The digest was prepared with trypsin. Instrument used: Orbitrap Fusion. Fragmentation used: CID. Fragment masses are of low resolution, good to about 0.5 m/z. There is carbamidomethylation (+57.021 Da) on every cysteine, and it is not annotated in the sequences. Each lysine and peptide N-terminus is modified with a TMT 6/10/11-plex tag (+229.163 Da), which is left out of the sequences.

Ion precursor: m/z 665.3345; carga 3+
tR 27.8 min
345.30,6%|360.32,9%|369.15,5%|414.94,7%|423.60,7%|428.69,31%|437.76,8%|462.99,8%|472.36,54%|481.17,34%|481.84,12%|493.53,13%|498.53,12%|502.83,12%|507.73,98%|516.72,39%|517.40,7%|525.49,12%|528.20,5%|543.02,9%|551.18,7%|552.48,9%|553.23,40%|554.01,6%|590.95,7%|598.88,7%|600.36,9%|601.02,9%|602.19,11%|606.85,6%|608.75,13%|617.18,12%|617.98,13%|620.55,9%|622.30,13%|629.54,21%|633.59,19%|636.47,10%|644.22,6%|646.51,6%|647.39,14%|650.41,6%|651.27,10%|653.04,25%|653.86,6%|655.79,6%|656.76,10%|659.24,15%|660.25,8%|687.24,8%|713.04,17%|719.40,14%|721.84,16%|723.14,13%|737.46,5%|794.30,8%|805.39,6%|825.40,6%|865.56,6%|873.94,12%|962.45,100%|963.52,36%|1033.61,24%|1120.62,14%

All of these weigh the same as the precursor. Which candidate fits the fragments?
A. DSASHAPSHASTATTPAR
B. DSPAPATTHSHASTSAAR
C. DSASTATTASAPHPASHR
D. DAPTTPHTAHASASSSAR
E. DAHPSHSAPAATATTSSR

Candidate E. The b and y ions that match come to 5 for A, 4 for B, 4 for C, 7 for D and 25 for E.

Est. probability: 99%
Peak annotations: 345.30 = b1 | 369.15 = b5(2+) | 437.76 = b6(2+) | 481.17 = b7(2+) or y15(3+) | 516.72 = b8(2+) | 517.40 = y11(2+) | 551.18 = y5 | 553.23 = b3 | 601.02 = b10(2+) | 622.30 = y6 | 629.54 = y13(2+) | 636.47 = b11(2+) | 650.41 = b4 | 687.24 = b12(2+) | 719.40 = b5-18 | 723.14 = y7 | 737.46 = b5 | 794.30 = y8 | 825.40 = y17(2+) | 865.56 = y9 | 962.45 = y10 | 963.52 = y10+i | 1033.61 = y11 | 1120.62 = y12